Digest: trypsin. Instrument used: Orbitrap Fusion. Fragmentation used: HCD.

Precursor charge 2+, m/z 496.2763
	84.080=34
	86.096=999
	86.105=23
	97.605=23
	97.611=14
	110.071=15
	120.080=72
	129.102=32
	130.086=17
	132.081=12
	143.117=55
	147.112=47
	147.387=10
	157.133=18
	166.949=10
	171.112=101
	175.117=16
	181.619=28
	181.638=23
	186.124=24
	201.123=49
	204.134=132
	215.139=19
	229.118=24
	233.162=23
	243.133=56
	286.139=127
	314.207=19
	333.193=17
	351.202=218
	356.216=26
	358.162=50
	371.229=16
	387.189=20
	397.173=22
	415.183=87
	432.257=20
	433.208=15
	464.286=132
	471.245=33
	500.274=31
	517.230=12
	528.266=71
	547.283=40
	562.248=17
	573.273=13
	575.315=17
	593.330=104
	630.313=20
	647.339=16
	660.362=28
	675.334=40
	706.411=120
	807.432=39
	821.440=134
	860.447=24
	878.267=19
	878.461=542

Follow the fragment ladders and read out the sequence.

The neutral mass calculated from the precursor m/z 496.2763 and charge 2+ is 990.538 Da.

With water plus a proton (19.018) as the starting point, the y ladder from the C-terminus reads:
y1 147.112: +128.094 = K
y2 204.134: +57.022 = G
y3 351.202: +147.068 = F
y4 464.286: +113.084 = L/I
y5 593.330: +129.044 = E
y6 706.411: +113.081 = L/I
y7 821.440: +115.029 = D
y8 878.461: +57.021 = G
From the final y ion to the whole peptide (MH+): 113.08 = L/I

b series | from N-terminus | start H+ (1.007):
b2 171.112: +170.105 = a gap that fits A + V, or G + L/I (order open)
b3 286.139: +115.027 = D
b5 528.266: +242.127 = a gap that fits E + L/I, or K + N (order open)

matched_peptide = IGDLELFGK; calculated_mass = 990.539 Da. The mass differences alone cannot distinguish L from I.

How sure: 99%
What each peak is: y1 (147.112), y2 (204.134), y3 (351.202), y4 (464.286), y5 (593.330), y6 (706.411), y7 (821.440), y8 (878.461), b2 (171.112), b3 (286.139), b5 (528.266), y1-H2O (129.102), y1-NH3 (130.086), y2-H2O (186.124), y3-H2O (333.193), y5-H2O (575.315), y8-H2O (860.447), a2 (143.117), a5 (500.274), internal DL-CO (201.123), internal LE-CO (215.139), internal DL (229.118), internal LE (243.133), internal LEL (356.216), internal DLE (358.162), internal GDLE (415.183), internal DLEL (471.245), imm(K-NH3) (84.080), imm(L/I) (86.096), imm(F) (120.080)